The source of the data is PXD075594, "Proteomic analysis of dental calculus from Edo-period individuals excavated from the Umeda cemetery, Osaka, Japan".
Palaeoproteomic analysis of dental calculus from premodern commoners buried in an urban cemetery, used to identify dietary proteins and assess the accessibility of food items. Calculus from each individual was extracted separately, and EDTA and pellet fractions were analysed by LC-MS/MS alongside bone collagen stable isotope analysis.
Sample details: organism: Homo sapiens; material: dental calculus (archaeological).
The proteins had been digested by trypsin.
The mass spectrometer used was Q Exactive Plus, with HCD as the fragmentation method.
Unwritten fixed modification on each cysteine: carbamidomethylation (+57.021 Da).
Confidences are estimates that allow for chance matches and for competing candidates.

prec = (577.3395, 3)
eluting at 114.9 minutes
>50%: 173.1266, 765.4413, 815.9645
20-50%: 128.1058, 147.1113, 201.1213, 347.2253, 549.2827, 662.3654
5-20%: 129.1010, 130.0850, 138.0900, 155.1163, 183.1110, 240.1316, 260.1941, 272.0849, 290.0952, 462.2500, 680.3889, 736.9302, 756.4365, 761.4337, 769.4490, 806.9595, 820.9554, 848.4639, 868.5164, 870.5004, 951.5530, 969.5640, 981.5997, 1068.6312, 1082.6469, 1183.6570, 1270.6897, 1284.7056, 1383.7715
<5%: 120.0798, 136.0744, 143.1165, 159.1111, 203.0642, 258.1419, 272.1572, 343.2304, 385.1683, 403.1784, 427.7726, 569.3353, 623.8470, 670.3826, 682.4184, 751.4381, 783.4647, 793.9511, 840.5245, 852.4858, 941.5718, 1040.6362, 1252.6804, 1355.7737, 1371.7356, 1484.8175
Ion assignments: 129.1010 -> y1-H2O | 130.0850 -> y1-NH3 | 147.1113 -> y1 | 173.1266 -> a2 | 183.1110 -> b2-H2O | 201.1213 -> b2 | 203.0642 -> int SD | 240.1316 -> b3-H2O | 258.1419 -> b3 | 260.1941 -> y2 | 272.0849 -> int SDS-H2O | 272.1572 -> int TGL | 290.0952 -> int SDS | 347.2253 -> y3 | 403.1784 -> int LSDS | 462.2500 -> y4 | 549.2827 -> y5 | 623.8470 -> y11++ | 662.3654 -> y6 | 680.3889 -> y12++ | 736.9302 -> y13++ | 751.4381 -> b7-H2O | 756.4365 -> y14-H2O++ | 761.4337 -> y7 | 765.4413 -> y14++ | 769.4490 -> b7 | 806.9595 -> y15-H2O++ | 815.9645 -> y15++ | 848.4639 -> y8 | 941.5718 -> a9 | 951.5530 -> b9-H2O | 969.5640 -> b9 | 1040.6362 -> a10 | 1068.6312 -> b10 | 1355.7737 -> a13 | 1383.7715 -> b13
Match: VTGLIRELSVLSDSLK
Assignment confidence: very strong
Could also be: none
Mods: none
Theoretical neutral mass: 1728.9985 Da
Explained intensity: 77%
Cleavages seen: 14 of 15